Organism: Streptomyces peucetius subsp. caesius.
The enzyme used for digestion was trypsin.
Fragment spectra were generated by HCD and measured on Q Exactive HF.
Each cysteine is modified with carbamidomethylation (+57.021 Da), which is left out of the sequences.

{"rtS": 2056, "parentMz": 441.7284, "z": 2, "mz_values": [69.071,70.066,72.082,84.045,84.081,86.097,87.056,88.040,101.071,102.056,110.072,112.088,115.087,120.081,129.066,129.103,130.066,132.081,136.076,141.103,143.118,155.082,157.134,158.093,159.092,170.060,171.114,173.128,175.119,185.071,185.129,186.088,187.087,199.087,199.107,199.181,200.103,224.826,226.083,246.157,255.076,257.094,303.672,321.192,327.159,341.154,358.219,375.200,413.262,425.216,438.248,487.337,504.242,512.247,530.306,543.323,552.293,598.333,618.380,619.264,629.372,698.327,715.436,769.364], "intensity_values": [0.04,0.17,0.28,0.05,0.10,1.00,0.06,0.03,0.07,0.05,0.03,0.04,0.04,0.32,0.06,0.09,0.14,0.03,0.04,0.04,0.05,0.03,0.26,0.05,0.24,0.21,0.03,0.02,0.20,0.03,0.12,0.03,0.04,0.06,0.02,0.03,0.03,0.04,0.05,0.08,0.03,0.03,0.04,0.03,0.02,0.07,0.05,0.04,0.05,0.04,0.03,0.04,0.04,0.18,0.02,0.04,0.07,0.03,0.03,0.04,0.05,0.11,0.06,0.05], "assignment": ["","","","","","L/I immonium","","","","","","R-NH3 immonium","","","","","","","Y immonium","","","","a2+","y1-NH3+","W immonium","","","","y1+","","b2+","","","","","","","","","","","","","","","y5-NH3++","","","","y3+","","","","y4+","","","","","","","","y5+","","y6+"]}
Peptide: IAWSSYR
How sure: 98%
Calculated monoisotopic mass: 881.4396 Da
Precursor error: +3.1 ppm
Bond coverage: 5 of 6
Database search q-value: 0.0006